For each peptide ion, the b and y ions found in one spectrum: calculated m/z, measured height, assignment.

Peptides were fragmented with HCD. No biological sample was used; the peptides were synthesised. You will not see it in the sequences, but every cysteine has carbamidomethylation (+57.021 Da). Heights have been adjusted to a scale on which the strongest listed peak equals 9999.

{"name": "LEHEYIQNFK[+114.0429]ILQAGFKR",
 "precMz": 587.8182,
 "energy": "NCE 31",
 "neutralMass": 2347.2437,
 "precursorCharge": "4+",
 "msms": [[175.119, 2300, "y1"], [225.645, 500, "y3^2"], [243.134, 1200, "b2"], [254.156, 1200, "y4^2"], [289.674, 1200, "y5^2"], [303.214, 800, "y2"], [353.703, 800, "y6^2"], [380.193, 2500, "b3"], [392.240, 400, "y9^3"], [393.195, 600, "b6^2"], [410.245, 3601, "y7^2"], [441.263, 1999, "y10^3"], [450.282, 700, "y3"], [457.224, 2400, "b7^2"], [466.787, 5600, "y8^2"], [479.277, 800, "y11^3"], [507.304, 6298, "y4"], [509.235, 3200, "b4"], [514.246, 700, "b8^2"], [521.963, 600, "y12^3"], [578.341, 9599, "y5"], [587.856, 9999, "y9^2"], [661.391, 7402, "y10^2"], [672.299, 9901, "b5"], [702.713, 2300, "y16^3"], [706.399, 6601, "y6"], [708.849, 1200, "b10^2"], [718.412, 7402, "y11^2"], [765.391, 1999, "b11^2"], [782.441, 1999, "y12^2"], [785.383, 7797, "b6"], [819.484, 7201, "y7"], [913.441, 2800, "b7"], [920.515, 700, "y14^2"], [932.568, 3200, "y8"], [1027.484, 2199, "b8"], [1174.553, 1000, "b9"]]}

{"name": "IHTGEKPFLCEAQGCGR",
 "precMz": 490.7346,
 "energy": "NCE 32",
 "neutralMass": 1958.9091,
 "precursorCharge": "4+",
 "msms": [[175.119, 700, "y1"], [196.589, 400, "y3^2"], [225.100, 300, "y4^2"], [232.140, 1700, "y2"], [251.150, 4099, "b2"], [352.198, 800, "b3"], [392.171, 1200, "y3"], [409.219, 100, "b4"], [449.193, 9999, "y4"], [455.743, 800, "b8^2"], [512.285, 1899, "b9^2"], [538.262, 700, "b5"], [577.251, 4199, "y5"], [592.300, 1800, "b10^2"], [656.821, 1400, "b11^2"], [666.357, 400, "b6"], [692.340, 500, "b12^2"], [910.478, 200, "b8"], [1023.562, 200, "b9"]]}

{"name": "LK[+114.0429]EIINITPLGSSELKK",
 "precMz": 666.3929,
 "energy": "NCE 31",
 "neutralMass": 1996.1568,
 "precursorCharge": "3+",
 "msms": [[147.113, 400, "y1"], [243.140, 300, "b3^2"], [275.208, 200, "y2"], [356.229, 500, "b2"], [388.292, 300, "y3"], [413.245, 1200, "b6^2"], [431.256, 200, "y8^2"], [469.787, 500, "b7^2"], [479.782, 4599, "y9^2"], [485.272, 600, "b3"], [520.311, 1899, "b8^2"], [530.306, 1100, "y10^2"], [598.356, 1400, "b4"], [604.366, 200, "y5"], [643.869, 100, "y12^2"], [691.398, 400, "y6"], [700.411, 200, "y13^2"], [711.440, 1400, "b5"], [748.420, 2800, "y7"], [821.475, 200, "y15^2"], [825.483, 5097, "b6"], [861.504, 1100, "y8"], [938.567, 1400, "b7"], [942.544, 100, "y16^2"], [958.557, 9999, "y9"], [1039.615, 800, "b8"], [1059.604, 1200, "y10"], [1172.688, 200, "y11"], [1286.731, 100, "y12"]]}

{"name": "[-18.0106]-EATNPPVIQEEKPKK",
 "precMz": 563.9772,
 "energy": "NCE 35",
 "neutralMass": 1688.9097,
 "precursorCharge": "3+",
 "msms": [[147.113, 500, "y1"], [183.076, 700, "b2"], [275.208, 200, "y2"], [284.124, 800, "b3"], [372.261, 1400, "y3"], [398.167, 500, "b4"], [443.753, 100, "y7^2"], [500.295, 300, "y8^2"], [549.830, 300, "y9^2"], [598.356, 3401, "y10^2"], [629.398, 400, "y5"], [646.882, 9999, "y11^2"], [703.904, 100, "y12^2"], [758.441, 500, "y6"], [886.499, 600, "y7"], [999.583, 800, "y8"], [1098.652, 300, "y9"], [1195.704, 600, "y10"]]}

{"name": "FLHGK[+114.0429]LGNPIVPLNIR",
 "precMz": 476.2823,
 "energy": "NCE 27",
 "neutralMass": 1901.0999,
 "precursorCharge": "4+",
 "msms": [[175.119, 300, "y1"], [261.160, 200, "b2"], [288.203, 100, "y2"], [306.695, 2500, "y5^2"], [356.229, 200, "y6^2"], [360.198, 200, "b9^3"], [398.219, 300, "b3"], [402.246, 900, "y3"], [434.245, 200, "b7^2"], [463.266, 100, "b12^3"], [491.267, 4699, "b8^2"], [515.330, 700, "y4"], [539.793, 2099, "b9^2"], [596.335, 1899, "b10^2"], [612.383, 9999, "y5"], [645.870, 300, "b11^2"], [694.396, 100, "b12^2"], [711.451, 2700, "y6"], [810.462, 200, "b6"], [867.484, 200, "b7"], [981.526, 600, "b8"]]}

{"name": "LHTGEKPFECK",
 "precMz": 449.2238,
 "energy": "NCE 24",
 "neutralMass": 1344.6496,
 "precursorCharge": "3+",
 "msms": [[147.113, 200, "y1"], [251.150, 4499, "b2"], [307.143, 1200, "y2"], [340.657, 3300, "y5^2"], [352.198, 500, "b3"], [382.208, 200, "b7^2"], [404.705, 300, "y6^2"], [436.186, 300, "y3"], [497.737, 1200, "y8^2"], [520.264, 500, "b9^2"], [538.262, 800, "b5"], [548.261, 9999, "y9^2"], [583.254, 700, "y4"], [600.279, 300, "b10^2"], [616.790, 1300, "y10^2"], [666.357, 500, "b6"], [680.307, 2500, "y5"], [808.402, 200, "y6"]]}

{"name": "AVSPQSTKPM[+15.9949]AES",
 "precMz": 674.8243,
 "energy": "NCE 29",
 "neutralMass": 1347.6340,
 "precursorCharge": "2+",
 "msms": [[171.113, 1400, "b2"], [235.092, 100, "y2"], [258.145, 1100, "b3"], [306.130, 100, "y3"], [497.729, 400, "y9^2"], [546.255, 9999, "y10^2"], [550.218, 1300, "y5"], [557.782, 600, "b11^2"], [589.772, 3401, "y11^2"], [622.303, 200, "b12^2"], [671.336, 100, "b7"], [678.313, 500, "y6"], [779.360, 700, "y7"], [866.392, 2300, "y8"], [994.451, 700, "y9"], [1091.504, 1999, "y10"], [1178.536, 1000, "y11"]]}

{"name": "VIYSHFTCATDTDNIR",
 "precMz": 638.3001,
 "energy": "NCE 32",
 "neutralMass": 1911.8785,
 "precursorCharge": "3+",
 "msms": [[175.119, 3899, "y1"], [213.160, 7597, "b2"], [288.203, 900, "y2"], [300.661, 200, "b5^2"], [309.664, 400, "y5^2"], [376.223, 300, "b3"], [402.246, 5898, "y3"], [417.701, 200, "y7^2"], [424.719, 200, "b7^2"], [504.734, 300, "b8^2"], [517.273, 3601, "y4"], [533.235, 100, "y9^2"], [590.776, 200, "b10^2"], [600.314, 1200, "b5"], [618.321, 9999, "y5"], [725.823, 4699, "y12^2"], [733.348, 9599, "y6"], [747.382, 1000, "b6"], [769.339, 1999, "y13^2"], [813.349, 200, "b14^2"], [834.395, 8500, "y7"], [848.430, 1200, "b7"], [850.870, 5698, "y14^2"], [905.432, 3899, "y8"], [907.412, 5800, "y15^2"], [1008.461, 700, "b8"], [1065.463, 2900, "y9"], [1079.498, 700, "b9"], [1166.511, 4599, "y10"], [1295.573, 900, "b11"], [1313.579, 3200, "y11"]]}

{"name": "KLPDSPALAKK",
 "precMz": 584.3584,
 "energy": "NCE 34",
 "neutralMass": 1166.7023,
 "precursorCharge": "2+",
 "msms": [[147.113, 825, "y1"], [242.186, 1443, "b2"], [275.208, 515, "y2"], [346.245, 412, "y3"], [357.729, 103, "y7^2"], [454.266, 103, "b4"], [459.329, 309, "y4"], [463.769, 3814, "y9^2"], [520.311, 412, "y10^2"], [530.366, 206, "y5"], [627.419, 1134, "y6"], [709.388, 103, "b7"], [714.451, 2370, "y7"], [822.472, 206, "b8"], [829.478, 1237, "y8"], [893.509, 412, "b9"], [926.531, 9999, "y9"], [1021.604, 103, "b10"], [1039.615, 1030, "y10"]]}

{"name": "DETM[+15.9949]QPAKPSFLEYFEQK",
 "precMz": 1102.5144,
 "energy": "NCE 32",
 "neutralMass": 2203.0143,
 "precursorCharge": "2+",
 "msms": [[147.113, 1600, "y1"], [245.077, 2600, "b2"], [275.171, 3701, "y2"], [346.124, 3300, "b3"], [404.214, 2600, "y3"], [493.160, 1600, "b4"], [551.282, 3899, "y4"], [621.218, 1300, "b5"], [708.364, 900, "y11^2"], [714.346, 2700, "y5"], [792.409, 1600, "y13^2"], [843.388, 1500, "y6"], [956.472, 800, "y7"], [1190.573, 800, "y9"], [1287.626, 9999, "y10"], [1415.721, 1899, "y11"], [1490.683, 1200, "b13"], [1583.810, 6000, "y13"], [1929.858, 800, "b16"]]}

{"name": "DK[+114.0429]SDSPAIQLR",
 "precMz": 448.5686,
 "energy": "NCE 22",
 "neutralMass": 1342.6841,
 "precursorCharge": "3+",
 "msms": [[175.119, 700, "y1"], [208.634, 200, "y3^2"], [265.176, 2300, "y4^2"], [288.203, 1800, "y2"], [324.135, 400, "b5^2"], [349.221, 7597, "y6^2"], [358.172, 900, "b2"], [372.662, 2300, "b6^2"], [392.737, 400, "y7^2"], [408.180, 1300, "b7^2"], [416.262, 8398, "y3"], [445.204, 400, "b3"], [464.722, 300, "b8^2"], [529.346, 9999, "y4"], [560.231, 800, "b4"], [600.383, 5097, "y5"], [647.263, 7001, "b5"], [697.436, 2199, "y6"], [784.468, 300, "y7"], [815.353, 6699, "b7"], [928.437, 300, "b8"]]}